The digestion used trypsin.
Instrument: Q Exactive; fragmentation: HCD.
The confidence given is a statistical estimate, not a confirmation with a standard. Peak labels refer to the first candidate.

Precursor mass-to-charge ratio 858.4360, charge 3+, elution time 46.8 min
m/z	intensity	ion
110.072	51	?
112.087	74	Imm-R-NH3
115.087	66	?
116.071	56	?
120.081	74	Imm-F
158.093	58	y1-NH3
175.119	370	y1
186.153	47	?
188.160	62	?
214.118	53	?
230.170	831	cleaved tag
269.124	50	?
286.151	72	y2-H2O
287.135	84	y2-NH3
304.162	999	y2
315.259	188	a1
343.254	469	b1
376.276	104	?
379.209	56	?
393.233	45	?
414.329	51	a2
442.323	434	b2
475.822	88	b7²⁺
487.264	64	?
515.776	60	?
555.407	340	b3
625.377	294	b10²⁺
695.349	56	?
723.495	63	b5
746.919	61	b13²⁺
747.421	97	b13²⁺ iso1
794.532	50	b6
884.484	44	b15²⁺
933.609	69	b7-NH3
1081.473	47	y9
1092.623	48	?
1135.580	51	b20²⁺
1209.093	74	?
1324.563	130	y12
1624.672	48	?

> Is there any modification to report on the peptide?
Yes; a TMT 6/10/11-plex tag on the N-terminus and carbamidomethylation on C16.

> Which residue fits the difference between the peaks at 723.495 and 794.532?
The distance between the peaks is 71.037, which fits the residue mass of alanine (A), 71.037.

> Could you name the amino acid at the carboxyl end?
R, that is, arginine.

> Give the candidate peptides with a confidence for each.
(tmt)-LVLPAARPSDGGEFQC(cam)VAGDER, confident, 99%

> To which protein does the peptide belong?
Obscurin-like protein 1 (Obsl1, D3YYU8), residues 864 to 885; the same sequence is also encoded elsewhere (other genes: 1).